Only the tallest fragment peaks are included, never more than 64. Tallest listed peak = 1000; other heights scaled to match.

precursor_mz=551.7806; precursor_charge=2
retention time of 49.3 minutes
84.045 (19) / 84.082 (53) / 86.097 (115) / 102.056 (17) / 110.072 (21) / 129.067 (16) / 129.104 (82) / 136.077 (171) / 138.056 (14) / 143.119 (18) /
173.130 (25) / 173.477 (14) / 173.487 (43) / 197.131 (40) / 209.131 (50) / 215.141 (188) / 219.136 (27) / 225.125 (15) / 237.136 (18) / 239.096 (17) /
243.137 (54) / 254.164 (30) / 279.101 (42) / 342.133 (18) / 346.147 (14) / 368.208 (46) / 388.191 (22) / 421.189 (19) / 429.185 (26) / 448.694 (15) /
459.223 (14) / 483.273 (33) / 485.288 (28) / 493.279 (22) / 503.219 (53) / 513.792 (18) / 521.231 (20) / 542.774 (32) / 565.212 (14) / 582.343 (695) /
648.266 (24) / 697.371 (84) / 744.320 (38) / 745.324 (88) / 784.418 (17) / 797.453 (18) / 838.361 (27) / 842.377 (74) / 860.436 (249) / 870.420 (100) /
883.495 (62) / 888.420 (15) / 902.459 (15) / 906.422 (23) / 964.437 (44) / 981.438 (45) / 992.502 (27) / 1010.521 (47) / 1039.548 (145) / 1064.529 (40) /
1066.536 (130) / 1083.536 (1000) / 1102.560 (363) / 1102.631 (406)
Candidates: {"EIYDPRNPV": 0.99}
Formula: C49H75N13O16; Precursor mass error: +1.1 ppm; Share of listed intensity explained: 43%; Source protein: Spliceosome-associated protein CWC27 homolog (CWC27, Q6UX04); Location: 445-453; Species: Homo sapiens; Residues the ladder does not order: E1-I2, R6-N7, P8-V9
Assignments: y5 = 582.343, prec = 1102.560, y7 = 860.436, y2 = 215.141, Y immonium = 136.077, L/I immonium = 86.097, b7-H2O = 870.420, y6 = 697.371, b2 = 243.137, b4-H2O = 503.219, internal PRN = 368.208, y2-H2O = 197.131, y4 = 485.288, b3-H2O = 388.191, b4 = 521.231, E-H2O immonium = 84.045, a1 = 102.056, b2-H2O = 225.125

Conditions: The origin of the sample is Homo sapiens. The sample: run type: fraction series; strain: SK-N-MC expressing HLA-A*02:01; material: cells; health: Ewing sarcoma; treatment: untreated; extract: HLA class I peptides (bb7.2 immunoprecipitation); fraction: 5. No protease was used to prepare these peptides. Spectrometer: Orbitrap Fusion.